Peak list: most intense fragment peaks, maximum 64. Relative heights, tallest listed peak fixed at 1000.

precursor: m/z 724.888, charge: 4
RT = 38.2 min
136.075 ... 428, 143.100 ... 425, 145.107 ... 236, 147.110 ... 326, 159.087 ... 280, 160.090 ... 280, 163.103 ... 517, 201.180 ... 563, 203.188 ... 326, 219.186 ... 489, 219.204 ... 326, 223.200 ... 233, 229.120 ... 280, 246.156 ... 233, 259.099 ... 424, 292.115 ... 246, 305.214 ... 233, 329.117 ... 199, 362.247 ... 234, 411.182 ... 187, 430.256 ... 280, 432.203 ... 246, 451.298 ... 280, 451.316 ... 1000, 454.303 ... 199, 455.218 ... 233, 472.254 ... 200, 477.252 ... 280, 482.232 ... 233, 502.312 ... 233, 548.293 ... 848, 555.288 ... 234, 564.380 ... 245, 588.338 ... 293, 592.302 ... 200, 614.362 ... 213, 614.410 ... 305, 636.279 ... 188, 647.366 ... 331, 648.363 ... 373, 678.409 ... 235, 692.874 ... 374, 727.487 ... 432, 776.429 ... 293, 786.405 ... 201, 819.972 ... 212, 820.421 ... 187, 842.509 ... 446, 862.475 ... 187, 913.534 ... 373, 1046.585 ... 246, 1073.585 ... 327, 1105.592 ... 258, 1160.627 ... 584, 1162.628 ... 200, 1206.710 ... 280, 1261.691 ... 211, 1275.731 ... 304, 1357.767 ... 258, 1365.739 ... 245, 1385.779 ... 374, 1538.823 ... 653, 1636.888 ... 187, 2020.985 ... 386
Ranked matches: {"(+304.21)-K(+304.21)AVETSC(+57.02)PGVVSC(+57.02)ADILALAAR": 0.90}
Modified residues: an iTRAQ 8-plex tag on the N-terminus, an iTRAQ 8-plex tag on K1, carbamidomethylation on C7 and carbamidomethylation on C13 | Theoretical neutral mass: 2895.5772 Da | Explained intensity: 19% | Protein match: Peroxidase (Ahy_Scaffold1g107154, A0A444WUN0) | Protein positions: 105-126 | Taxon: Arachis hypogaea | Precursor neutral mass: 2895.523 Da | Order not fixed by the main ion series: K1-G9, L17-A20, A21-R22
Ions assigned:
- 246.16: y2
- 305.21: tag ion
- 614.41: y6
- 727.49: y7
- 842.51: y8
- 913.53: y9
- 1073.59: y10
- 1160.63: y11
- 1206.71: b6-H2O
- 1538.82: b9

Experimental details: The sample material stems from Arachis hypogaea. Conditions of this sample: run type: fraction series; material: shell; extract: high-pH reversed-phase peptide fraction; itraq channels: mixed treatment conditions. Digested with trypsin. Acquisition instrument: TripleTOF 5600.